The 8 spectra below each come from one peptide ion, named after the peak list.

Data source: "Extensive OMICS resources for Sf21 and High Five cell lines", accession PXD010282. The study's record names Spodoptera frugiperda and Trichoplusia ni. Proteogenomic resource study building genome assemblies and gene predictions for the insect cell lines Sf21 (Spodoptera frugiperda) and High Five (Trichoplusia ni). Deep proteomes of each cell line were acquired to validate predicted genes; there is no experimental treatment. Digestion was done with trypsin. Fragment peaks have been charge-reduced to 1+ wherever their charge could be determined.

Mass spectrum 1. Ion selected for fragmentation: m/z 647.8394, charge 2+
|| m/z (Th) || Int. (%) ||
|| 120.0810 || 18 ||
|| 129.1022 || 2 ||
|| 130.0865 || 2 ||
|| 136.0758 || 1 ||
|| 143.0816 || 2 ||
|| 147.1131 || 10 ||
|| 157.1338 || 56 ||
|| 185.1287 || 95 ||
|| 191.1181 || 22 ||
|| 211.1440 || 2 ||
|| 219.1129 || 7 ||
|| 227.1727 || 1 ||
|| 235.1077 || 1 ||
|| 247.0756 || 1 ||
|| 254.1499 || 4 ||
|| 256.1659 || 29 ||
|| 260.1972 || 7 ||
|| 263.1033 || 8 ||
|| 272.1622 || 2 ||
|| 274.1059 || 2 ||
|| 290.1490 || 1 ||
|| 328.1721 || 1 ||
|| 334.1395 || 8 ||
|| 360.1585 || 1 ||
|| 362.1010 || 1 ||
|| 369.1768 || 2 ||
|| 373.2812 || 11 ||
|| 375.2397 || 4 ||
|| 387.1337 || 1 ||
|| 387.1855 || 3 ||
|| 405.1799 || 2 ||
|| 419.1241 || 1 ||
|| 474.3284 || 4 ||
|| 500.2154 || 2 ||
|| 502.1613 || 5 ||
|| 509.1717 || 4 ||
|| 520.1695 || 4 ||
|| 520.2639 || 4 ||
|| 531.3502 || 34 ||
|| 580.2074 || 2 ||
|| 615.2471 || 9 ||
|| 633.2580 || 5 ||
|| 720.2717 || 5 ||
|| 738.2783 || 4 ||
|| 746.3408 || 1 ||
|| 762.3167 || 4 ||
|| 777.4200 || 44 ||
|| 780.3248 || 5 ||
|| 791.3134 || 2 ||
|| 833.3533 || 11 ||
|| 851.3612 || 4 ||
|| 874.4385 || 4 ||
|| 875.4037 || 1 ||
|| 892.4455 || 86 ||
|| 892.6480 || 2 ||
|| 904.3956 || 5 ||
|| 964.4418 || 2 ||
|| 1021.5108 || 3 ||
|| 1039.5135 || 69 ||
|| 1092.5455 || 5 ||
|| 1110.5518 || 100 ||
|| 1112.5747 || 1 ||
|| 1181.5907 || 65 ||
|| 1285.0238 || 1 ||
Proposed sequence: IAAFDMDGTLIK
Match probability: 90%
Other candidates: IAAFDMDGTIIK - 5%
I/L variants: identical fragment masses.
Theoretical neutral mass: 1293.6639 Da
Share of listed intensity explained: 89%
Residues whose order the peaks leave open: M6-D7
Peak labels (best match): y10+ = 1110.5518; b2+ = 185.1287; y8+ = 892.4455; y9+ = 1039.5135; y11+ = 1181.5907; a2+ = 157.1338; y7+ = 777.4200; y5+ = 531.3502; b3+ = 256.1659; int(AF-CO) = 191.1181; imm(F) = 120.0810; y3+ = 373.2812; y1+ = 147.1131; int(AFD) = 334.1395; int(FD) = 263.1033; y2+ = 260.1972; int(AF) = 219.1129; y10-H2O+ = 1092.5455; b9-H2O+ = 904.3956; y8-H2O+ = 874.4385; int(FDMD) = 509.1717; int(GTL-H2O) = 254.1499; y9++ = 520.2639; y4+ = 474.3284; y9-H2O+ = 1021.5108; int(DGTL) = 387.1855; int(DGT) = 274.1059; y1-NH3+ = 130.0865; y1-H2O+ = 129.1022; int(AA) = 143.0816; int(GTL) = 272.1622; int(AAFD) = 405.1799; int(AAF) = 290.1490; int(DMDG) = 419.1241; int(FD-CO) = 235.1077; int(DMD) = 362.1010; int(DM) = 247.0756

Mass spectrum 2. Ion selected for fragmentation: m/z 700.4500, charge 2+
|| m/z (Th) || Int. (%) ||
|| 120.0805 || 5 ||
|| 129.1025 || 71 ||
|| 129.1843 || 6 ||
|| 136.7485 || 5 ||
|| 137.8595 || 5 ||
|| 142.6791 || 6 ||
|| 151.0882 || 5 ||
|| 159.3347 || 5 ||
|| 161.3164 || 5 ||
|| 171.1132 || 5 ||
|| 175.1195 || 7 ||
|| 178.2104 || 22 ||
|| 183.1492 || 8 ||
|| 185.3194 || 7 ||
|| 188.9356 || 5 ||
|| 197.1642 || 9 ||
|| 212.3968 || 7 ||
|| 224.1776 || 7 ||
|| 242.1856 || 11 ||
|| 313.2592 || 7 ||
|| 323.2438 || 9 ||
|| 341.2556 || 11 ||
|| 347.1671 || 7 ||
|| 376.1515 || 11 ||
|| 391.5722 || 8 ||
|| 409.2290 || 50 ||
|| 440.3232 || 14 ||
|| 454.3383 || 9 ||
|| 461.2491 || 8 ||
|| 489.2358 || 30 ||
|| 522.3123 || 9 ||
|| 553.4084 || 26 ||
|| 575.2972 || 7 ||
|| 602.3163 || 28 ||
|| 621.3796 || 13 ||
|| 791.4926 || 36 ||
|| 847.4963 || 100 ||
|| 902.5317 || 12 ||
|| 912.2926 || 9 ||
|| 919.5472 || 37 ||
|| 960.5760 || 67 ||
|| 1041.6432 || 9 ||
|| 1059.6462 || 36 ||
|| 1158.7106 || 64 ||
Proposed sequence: KLVVLPYDLIVK
Match probability: 90%
Other candidates: -
Theoretical neutral mass: 1398.8850 Da
Share of listed intensity explained: 62%
Residues whose order the peaks leave open: K1-L2, P6-L9, I10-K12
Peak labels: y7+ = 847.4963; y1-H2O+ = 129.1025; y8+ = 960.5760; y10+ = 1158.7106; y9+ = 1059.6462; int(LPYD) = 489.2358; int(PYDLI) = 602.3163; b5+ = 553.4084; b4+ = 440.3232; int(PYD) = 376.1515; b2+ = 242.1856; b3+ = 341.2556; y4-H2O+ = 454.3383; b3-H2O+ = 323.2438; b9+ = 1041.6432; a3+ = 313.2592; b2-H2O+ = 224.1776

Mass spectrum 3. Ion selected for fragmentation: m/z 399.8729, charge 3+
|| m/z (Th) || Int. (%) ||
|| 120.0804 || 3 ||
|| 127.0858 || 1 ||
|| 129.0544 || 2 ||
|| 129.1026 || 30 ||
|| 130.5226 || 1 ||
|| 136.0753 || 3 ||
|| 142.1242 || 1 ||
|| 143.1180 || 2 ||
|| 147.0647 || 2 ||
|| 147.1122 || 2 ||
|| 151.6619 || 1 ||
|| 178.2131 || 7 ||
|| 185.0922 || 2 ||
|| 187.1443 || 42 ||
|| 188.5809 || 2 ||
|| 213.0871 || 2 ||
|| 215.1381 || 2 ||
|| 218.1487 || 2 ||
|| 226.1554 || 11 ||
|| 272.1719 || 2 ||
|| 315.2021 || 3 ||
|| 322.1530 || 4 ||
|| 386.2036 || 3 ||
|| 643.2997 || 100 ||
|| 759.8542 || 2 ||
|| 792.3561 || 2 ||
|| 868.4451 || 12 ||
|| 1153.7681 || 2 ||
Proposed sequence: TIDPKPC[Carbamidomethyl]NPR
Match probability: 99%
Other candidates: -
Theoretical neutral mass: 1196.5972 Da
Share of listed intensity explained: 73%
Residues whose order the peaks leave open: T1-I2, P6-N8, P9-R10
Peak labels: y5+ = 643.2997; a2+ = 187.1443; y7+ = 868.4451; int(PK) = 226.1554; y5++ = 322.1530; y6++ = 386.2036; y2+ = 272.1719; b2+ = 215.1381; int(DP-CO) = 185.0922; int(DP) = 213.0871

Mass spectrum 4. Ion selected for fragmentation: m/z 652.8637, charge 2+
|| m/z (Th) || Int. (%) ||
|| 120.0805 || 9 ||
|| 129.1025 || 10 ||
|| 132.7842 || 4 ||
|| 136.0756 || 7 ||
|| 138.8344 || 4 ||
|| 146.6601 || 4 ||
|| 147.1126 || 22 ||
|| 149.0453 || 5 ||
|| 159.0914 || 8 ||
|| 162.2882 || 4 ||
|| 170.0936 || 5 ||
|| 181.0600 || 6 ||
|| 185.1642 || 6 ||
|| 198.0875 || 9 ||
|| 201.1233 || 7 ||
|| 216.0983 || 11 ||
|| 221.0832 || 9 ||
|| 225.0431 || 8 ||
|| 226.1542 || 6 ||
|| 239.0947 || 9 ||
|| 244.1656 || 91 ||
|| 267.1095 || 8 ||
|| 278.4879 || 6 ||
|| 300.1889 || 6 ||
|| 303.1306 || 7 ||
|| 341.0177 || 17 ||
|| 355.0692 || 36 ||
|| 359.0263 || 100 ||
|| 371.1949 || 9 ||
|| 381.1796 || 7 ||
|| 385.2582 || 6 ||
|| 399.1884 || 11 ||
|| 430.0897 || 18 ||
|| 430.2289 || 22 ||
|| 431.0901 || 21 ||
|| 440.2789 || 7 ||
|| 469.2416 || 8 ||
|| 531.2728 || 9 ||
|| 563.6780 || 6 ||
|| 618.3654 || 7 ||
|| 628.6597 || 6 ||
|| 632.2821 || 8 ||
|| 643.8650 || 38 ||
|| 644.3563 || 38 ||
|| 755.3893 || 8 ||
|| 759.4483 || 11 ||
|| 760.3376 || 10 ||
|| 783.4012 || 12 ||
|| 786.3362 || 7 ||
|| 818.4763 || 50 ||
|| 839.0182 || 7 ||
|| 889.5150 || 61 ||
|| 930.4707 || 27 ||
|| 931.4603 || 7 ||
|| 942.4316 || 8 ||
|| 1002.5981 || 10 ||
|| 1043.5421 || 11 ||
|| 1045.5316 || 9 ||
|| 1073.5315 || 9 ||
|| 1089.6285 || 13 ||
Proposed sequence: QSSLATVNFLPK
Match probability: 99%
Other candidates: -
Theoretical neutral mass: 1303.7136 Da
Share of listed intensity explained: 50%
Residues whose order the peaks leave open: Q1-S2, T6-V7, N8-L10
Peak labels: y2+ = 244.1656; y8+ = 889.5150; y7+ = 818.4763; parent-NH3++ = 644.3563; parent-H2O++ = 643.8650; b9-H2O+ = 930.4707; y1+ = 147.1126; y10+ = 1089.6285; b8-H2O+ = 783.4012; b4-NH3+ = 399.1884; b2+ = 216.0983; y1-H2O+ = 129.1025; y9+ = 1002.5981; b2-H2O+ = 198.0875; imm(F) = 120.0805; b5-H2O+ = 469.2416; int(SL) = 201.1233; y5+ = 618.3654; b3+ = 303.1306; b9-NH3+ = 931.4603; y2-H2O+ = 226.1542

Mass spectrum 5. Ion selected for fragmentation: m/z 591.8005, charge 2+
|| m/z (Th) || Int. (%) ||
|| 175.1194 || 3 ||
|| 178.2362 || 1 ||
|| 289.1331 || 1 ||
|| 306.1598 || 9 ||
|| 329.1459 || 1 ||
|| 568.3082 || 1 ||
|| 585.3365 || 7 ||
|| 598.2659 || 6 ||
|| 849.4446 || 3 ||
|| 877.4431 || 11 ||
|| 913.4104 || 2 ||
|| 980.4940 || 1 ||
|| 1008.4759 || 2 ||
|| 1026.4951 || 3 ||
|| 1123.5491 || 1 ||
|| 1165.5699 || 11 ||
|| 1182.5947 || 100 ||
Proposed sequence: RLLSDYEMR
Match probability: 99%
Other candidates: -
Theoretical neutral mass: 1181.5863 Da
Share of listed intensity explained: 91%
Residues whose order the peaks leave open: L3-D5, Y6-E7
Peak labels: parent+ = 1182.5947; b7+ = 877.4431; y2+ = 306.1598; b5+ = 585.3365; y4+ = 598.2659; a7+ = 849.4446; y1+ = 175.1194; y8+ = 1026.4951; b8+ = 1008.4759; y7+ = 913.4104; a8+ = 980.4940; b5-NH3+ = 568.3082; y2-NH3+ = 289.1331

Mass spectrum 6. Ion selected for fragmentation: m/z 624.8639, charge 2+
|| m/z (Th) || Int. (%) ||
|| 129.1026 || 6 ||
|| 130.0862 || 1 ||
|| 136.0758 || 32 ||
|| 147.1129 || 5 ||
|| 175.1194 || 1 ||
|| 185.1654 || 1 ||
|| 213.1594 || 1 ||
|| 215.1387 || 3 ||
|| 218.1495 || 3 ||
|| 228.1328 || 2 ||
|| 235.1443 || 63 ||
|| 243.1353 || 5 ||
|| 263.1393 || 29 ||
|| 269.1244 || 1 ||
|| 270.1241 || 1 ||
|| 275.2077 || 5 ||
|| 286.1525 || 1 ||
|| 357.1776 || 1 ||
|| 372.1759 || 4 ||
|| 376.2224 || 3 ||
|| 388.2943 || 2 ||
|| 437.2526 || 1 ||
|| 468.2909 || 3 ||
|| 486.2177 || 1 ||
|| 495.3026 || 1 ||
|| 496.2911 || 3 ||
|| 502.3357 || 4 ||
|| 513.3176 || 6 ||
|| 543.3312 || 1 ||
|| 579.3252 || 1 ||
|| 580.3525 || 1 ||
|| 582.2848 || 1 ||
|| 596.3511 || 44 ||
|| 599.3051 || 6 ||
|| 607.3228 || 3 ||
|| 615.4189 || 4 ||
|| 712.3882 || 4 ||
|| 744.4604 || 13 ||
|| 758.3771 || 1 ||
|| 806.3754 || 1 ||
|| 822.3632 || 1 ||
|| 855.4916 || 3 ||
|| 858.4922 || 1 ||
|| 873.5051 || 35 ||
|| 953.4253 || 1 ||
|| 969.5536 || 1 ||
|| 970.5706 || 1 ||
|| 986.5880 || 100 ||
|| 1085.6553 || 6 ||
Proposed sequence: YVLEELNIKK
Match probability: 99%
Other candidates: -
Theoretical neutral mass: 1247.7125 Da
Share of listed intensity explained: 79%
Residues whose order the peaks leave open: none
Peak labels: y8+ = 986.5880; a2+ = 235.1443; y7+ = 873.5051; imm(Y) = 136.0758; b2+ = 263.1393; y6+ = 744.4604; y9+ = 1085.6553; y1-H2O+ = 129.1026; y1+ = 147.1129; int(LE) = 243.1353; y2+ = 275.2077; y4+ = 502.3357; y5+ = 615.4189; int(LEE) = 372.1759; int(LE-CO) = 215.1387; y7-H2O+ = 855.4916; b3+ = 376.2224; int(LN) = 228.1328; y3+ = 388.2943; int(VL-CO) = 185.1654; y9++ = 543.3312; int(VL) = 213.1594; y8-NH3+ = 969.5536; y1-NH3+ = 130.0862; int(EELN) = 486.2177; int(ELN) = 357.1776; y7++ = 437.2526

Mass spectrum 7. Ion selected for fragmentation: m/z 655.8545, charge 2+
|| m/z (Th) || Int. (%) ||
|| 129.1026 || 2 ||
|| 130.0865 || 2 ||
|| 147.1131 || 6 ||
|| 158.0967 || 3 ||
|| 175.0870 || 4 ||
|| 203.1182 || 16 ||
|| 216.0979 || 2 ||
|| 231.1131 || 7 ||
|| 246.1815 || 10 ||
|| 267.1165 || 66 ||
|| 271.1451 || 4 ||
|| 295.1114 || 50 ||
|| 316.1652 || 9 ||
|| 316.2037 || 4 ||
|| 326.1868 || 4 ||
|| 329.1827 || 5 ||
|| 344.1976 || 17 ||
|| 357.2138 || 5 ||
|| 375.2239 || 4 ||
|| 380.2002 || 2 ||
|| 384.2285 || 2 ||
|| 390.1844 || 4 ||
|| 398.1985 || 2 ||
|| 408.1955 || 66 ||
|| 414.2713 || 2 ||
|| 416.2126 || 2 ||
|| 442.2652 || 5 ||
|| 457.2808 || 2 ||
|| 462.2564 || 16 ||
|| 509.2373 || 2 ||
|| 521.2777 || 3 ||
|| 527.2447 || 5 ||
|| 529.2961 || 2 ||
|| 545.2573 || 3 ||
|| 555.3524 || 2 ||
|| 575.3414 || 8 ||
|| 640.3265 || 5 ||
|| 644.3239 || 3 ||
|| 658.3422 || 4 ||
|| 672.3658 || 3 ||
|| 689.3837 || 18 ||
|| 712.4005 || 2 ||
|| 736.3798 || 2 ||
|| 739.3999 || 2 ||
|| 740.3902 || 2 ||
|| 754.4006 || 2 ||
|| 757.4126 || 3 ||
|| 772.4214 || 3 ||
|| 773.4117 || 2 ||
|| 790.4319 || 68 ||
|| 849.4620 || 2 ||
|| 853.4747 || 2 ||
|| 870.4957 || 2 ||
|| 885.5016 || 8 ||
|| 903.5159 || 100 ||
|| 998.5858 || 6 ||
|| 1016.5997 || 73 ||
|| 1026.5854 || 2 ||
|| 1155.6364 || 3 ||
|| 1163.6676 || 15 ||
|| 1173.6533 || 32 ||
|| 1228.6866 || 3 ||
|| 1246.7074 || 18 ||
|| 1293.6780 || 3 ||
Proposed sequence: M[Oxidation]FLLTNLSEVK
Match probability: 99%
Other candidates: -
Theoretical neutral mass: 1309.6952 Da
Share of listed intensity explained: 79%
Residues whose order the peaks leave open: none
Peak labels: y8+ = 903.5159; y9+ = 1016.5997; y7+ = 790.4319; a2+ = 267.1165; b3+ = 408.1955; b2+ = 295.1114; y6+ = 689.3837; b3-CH4SO+ = 344.1976; y4+ = 462.2564; y10+ = 1163.6676; y2+ = 246.1815; y5+ = 575.3414; y8-H2O+ = 885.5016; b2-CH4SO+ = 231.1131; y1+ = 147.1131; y9-H2O+ = 998.5858; int(LTN) = 329.1827; int(LLTN) = 442.2652; y3-H2O+ = 357.2138; y3+ = 375.2239; b3-H2O+ = 390.1844; y7-H2O+ = 772.4214; b4+ = 521.2777; y1-H2O+ = 129.1026; int(TN) = 216.0979; a3+ = 380.2002; y1-NH3+ = 130.0865; b4-CH4SO+ = 457.2808; int(TNLS) = 416.2126; y7-NH3+ = 773.4117; b7+ = 849.4620

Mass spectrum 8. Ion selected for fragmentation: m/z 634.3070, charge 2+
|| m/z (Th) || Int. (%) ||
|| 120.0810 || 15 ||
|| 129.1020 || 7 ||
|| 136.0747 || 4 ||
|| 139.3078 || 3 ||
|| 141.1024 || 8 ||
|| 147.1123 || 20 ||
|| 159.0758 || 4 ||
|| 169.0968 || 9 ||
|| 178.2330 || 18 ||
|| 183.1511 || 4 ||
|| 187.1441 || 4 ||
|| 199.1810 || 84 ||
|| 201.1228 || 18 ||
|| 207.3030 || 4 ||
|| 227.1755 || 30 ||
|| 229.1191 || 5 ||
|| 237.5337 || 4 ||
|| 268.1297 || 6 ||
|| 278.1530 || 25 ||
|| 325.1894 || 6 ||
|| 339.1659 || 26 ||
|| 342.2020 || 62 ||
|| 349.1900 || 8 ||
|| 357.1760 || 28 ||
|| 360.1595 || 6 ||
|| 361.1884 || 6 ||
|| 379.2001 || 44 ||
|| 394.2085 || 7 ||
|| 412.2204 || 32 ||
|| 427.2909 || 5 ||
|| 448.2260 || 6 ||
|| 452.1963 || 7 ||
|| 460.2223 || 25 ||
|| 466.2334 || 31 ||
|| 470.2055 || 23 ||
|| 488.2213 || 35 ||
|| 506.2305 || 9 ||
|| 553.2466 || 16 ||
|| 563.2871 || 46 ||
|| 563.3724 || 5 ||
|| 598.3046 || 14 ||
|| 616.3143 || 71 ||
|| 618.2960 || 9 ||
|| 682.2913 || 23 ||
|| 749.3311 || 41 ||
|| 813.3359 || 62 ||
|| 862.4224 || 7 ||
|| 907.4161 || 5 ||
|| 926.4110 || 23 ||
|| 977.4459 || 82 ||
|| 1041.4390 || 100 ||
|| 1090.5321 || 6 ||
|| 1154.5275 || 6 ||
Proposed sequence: LLDIMEGM[Oxidation]MAK
Match probability: 95%
Other candidates: -
Theoretical neutral mass: 1266.6022 Da
Share of listed intensity explained: 52%
Residues whose order the peaks leave open: G7-M8, M9-A10
Peak labels: y9+ = 1041.4390; a2+ = 199.1810; y9-CH4SO+ = 977.4459; b3+ = 342.2020; y7+ = 813.3359; y7-CH4SO+ = 749.3311; b2+ = 227.1755; y6+ = 682.2913; y8+ = 926.4110; y1+ = 147.1123; y2-NH3+ = 201.1228; y5+ = 553.2466; y3+ = 349.1900; y1-H2O+ = 129.1020; y10-CH4SO+ = 1090.5321; int(DIM) = 360.1595; y10+ = 1154.5275